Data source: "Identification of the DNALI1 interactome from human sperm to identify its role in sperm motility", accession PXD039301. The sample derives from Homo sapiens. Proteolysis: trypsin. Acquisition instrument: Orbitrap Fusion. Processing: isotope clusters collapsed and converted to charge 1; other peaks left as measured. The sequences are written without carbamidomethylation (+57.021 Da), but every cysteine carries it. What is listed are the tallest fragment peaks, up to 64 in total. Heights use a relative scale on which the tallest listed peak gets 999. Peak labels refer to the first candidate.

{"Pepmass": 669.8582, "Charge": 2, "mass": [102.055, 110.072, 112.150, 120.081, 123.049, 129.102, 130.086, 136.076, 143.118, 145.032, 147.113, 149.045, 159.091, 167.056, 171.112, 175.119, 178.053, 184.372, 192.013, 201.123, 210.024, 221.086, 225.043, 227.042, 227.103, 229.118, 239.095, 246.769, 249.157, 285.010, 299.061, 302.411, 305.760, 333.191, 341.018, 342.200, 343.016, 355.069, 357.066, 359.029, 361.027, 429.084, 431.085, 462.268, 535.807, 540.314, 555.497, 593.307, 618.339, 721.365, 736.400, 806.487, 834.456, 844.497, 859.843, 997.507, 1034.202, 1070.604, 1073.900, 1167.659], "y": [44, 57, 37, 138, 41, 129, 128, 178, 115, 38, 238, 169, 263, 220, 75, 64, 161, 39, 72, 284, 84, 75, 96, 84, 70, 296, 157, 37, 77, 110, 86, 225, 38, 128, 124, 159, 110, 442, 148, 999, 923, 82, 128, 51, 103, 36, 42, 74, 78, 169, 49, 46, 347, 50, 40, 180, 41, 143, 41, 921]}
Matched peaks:
y7 834.456
b2 229.118
a2 201.123
y8 997.507
immonium Y 136.076
y6 721.365
b3 342.200
b5 618.339
y5 593.307
y1 175.119
y4 462.268
Potential peptides:
1. N(+0.98)ILYLQMSSLR: 98%
Matched intensity: 20% | Bond coverage: 7 of 10 | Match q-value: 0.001 | Order taken from the database: N1-I2, S8-L10